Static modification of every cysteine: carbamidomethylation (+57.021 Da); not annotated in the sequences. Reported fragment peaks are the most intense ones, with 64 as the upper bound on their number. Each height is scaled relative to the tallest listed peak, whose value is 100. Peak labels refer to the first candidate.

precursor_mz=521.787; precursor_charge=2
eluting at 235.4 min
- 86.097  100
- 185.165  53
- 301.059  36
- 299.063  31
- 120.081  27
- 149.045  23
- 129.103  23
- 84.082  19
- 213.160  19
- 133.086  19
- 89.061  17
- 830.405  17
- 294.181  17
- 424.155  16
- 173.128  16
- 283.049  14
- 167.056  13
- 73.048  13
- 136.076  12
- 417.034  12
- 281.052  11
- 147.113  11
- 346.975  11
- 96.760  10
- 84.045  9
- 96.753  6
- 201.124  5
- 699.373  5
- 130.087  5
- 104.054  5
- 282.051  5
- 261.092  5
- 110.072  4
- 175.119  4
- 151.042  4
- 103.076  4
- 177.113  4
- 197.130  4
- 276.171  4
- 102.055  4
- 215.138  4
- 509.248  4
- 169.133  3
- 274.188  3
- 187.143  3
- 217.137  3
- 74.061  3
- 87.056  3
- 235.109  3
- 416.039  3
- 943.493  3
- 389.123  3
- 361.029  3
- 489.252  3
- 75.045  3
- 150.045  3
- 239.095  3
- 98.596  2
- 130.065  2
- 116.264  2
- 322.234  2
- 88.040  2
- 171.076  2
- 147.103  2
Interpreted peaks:
  147.113 y1
  294.181 y2
  699.373 y5
  830.405 y6
  943.493 y7
  213.160 b2
  129.103 y1-H2O
  130.087 y1-NH3
  276.171 y2-H2O
  185.165 a2
  261.092 int ME
  424.155 int MEY
  84.045 Imm-E-H2O
  84.082 Imm-K-NH3
  86.097 Imm-L/I
  102.055 Imm-E
  104.054 Imm-M
  120.081 Imm-F
  136.076 Imm-Y
Possible identities:
1. VLMEYIFK - confident
Theoretical neutral mass: 1041.5569 Da | Matched intensity: 52% | Bonds covered: 5 of 7 | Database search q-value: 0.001 | Protein: Ribosomal protein L19 (TRIADDRAFT_64417, B3SDH9) | Position in protein: 137-144 | Precursor neutral mass: 1041.559 Da | Order not fixed by the main ion series: E4-I6

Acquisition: The sample is from Trichoplax sp. H2. Sample conditions: material: whole animals. The digestion used trypsin. Precursors were fragmented using HCD; instrument: Q Exactive.